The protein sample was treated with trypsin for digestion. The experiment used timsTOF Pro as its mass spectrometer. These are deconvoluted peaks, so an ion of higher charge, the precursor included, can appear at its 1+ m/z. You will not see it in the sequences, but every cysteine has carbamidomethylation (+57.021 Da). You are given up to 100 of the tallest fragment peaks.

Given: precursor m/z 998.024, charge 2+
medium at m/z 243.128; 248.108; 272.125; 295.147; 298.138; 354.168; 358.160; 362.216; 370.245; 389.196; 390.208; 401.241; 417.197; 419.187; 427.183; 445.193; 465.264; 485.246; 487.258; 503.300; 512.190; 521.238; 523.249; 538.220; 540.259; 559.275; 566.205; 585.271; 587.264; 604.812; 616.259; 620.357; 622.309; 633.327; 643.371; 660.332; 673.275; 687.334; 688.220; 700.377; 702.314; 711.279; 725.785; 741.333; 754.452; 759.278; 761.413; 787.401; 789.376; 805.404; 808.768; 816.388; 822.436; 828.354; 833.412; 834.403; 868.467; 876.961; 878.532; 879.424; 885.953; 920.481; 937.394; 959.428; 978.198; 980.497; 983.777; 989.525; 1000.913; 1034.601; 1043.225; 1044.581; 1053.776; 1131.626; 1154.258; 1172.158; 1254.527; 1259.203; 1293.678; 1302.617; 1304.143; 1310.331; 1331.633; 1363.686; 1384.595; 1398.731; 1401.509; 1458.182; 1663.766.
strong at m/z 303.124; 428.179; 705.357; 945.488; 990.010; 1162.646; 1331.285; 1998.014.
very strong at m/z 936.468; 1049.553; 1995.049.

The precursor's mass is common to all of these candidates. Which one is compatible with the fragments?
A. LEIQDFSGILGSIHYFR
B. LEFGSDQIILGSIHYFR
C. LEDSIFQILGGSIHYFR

The answer is C. b and y ions with a match: 6 for A, 5 for B and 11 for C.

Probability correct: 99%
Matched peaks: y3 = 485.246, y4 = 622.309, y6 = 822.436, y8 = 936.468, y9 = 1049.553, y10 = 1162.646, y15++ = 876.961, b3 = 358.160, b4 = 445.193, b6 = 705.357, b7 = 833.412, y6-NH3 = 805.404, b4-H2O = 427.183, b5-H2O = 540.259, b6-H2O = 687.334, b7-NH3 = 816.388, a4 = 417.197, precursor-NH3++ = 989.525